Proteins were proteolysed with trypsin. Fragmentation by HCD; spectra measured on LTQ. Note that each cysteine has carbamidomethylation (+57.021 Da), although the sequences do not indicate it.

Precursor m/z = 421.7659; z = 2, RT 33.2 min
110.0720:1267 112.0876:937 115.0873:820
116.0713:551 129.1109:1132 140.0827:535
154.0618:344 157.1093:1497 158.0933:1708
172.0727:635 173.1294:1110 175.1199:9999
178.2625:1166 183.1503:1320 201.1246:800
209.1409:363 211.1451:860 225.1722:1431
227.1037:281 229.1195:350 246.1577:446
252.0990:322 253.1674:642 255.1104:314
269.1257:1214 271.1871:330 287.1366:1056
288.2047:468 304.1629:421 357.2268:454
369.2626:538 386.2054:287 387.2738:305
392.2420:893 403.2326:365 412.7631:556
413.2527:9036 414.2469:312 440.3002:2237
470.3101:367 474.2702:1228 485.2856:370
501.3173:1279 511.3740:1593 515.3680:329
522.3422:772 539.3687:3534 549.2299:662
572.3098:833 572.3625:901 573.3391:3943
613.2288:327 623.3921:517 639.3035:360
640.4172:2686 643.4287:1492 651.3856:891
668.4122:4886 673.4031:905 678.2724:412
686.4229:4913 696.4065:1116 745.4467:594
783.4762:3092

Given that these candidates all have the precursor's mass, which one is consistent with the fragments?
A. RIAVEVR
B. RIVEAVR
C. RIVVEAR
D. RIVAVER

D. Count of matched b and y ions: 6 for A, 6 for B, 7 for C and 10 for D.

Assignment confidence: 99%
Peak identities:
* 175.1199 = y1
* 304.1629 = y2
* 403.2326 = y3
* 474.2702 = y4
* 573.3391 = y5
* 686.4229 = y6
* 369.2626 = b3
* 440.3002 = b4
* 539.3687 = b5
* 668.4122 = b6
* 157.1093 = y1-H2O
* 158.0933 = y1-NH3
* 287.1366 = y2-NH3
* 386.2054 = y3-NH3
* 253.1674 = b2-NH3
* 522.3422 = b5-NH3
* 651.3856 = b6-NH3
* 511.3740 = a5
* 640.4172 = a6
* 412.7631 = precursor-H2O^2
* 413.2527 = precursor-NH3^2
* 201.1246 = internal VE-CO
* 229.1195 = internal VE
* 112.0876 = R-NH3 immonium